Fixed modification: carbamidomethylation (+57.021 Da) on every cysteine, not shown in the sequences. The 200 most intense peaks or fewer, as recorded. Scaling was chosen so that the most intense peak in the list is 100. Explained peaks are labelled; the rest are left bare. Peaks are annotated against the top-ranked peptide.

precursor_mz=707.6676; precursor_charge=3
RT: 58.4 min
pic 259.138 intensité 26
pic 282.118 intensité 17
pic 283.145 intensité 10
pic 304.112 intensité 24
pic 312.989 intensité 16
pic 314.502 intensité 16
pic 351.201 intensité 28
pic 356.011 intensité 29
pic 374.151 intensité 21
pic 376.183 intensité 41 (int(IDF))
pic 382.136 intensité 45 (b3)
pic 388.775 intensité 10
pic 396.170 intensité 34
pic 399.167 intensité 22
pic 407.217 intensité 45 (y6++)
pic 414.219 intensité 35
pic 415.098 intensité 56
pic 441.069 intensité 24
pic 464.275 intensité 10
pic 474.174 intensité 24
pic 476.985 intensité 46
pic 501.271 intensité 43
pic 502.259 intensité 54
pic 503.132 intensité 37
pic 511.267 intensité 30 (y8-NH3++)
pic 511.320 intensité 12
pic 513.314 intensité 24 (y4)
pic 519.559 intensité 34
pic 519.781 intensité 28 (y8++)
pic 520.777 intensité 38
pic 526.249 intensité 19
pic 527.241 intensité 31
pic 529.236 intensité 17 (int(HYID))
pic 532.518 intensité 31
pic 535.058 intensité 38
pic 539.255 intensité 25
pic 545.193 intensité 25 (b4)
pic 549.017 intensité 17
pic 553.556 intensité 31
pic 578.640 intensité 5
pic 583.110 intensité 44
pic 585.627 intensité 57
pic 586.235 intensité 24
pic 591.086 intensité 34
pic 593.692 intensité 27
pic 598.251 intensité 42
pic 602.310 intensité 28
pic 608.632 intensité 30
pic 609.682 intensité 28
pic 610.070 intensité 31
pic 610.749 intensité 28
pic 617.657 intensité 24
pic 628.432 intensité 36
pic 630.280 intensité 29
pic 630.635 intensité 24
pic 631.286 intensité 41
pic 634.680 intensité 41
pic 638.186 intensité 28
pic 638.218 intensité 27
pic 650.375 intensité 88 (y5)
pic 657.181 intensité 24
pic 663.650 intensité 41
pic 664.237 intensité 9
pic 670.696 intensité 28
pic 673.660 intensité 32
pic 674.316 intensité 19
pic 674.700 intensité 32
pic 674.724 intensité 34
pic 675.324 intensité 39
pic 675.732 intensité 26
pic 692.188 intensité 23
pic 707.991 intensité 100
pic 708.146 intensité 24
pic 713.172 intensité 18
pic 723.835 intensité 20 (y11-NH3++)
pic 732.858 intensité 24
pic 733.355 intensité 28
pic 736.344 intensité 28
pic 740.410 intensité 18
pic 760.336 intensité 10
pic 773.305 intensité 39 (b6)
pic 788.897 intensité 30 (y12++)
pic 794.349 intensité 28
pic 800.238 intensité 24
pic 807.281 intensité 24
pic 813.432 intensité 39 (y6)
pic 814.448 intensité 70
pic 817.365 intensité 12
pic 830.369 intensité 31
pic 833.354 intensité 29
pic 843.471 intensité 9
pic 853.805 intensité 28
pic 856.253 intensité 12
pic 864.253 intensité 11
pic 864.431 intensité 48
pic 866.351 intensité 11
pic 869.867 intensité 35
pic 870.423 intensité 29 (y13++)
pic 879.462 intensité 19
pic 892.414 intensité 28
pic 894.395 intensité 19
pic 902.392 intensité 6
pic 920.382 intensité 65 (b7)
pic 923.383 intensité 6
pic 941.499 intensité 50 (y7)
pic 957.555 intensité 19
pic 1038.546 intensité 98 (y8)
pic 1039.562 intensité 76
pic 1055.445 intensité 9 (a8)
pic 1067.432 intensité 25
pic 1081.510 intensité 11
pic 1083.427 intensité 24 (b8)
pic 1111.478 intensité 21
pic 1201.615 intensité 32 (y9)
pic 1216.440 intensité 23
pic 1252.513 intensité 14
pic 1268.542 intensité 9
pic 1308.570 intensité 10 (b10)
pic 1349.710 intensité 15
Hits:
- DEHYIDFYPQYHQPLR (confident)
Modified residues: none | Molecular formula: C99H133N25O28 | Monoisotopic mass: 2119.9752 Da | Matched intensity: 22% | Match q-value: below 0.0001 | Observed mass: 2119.981 Da

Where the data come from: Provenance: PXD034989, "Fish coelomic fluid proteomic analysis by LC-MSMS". Digest: trypsin. Note that the instrument was timsTOF Pro.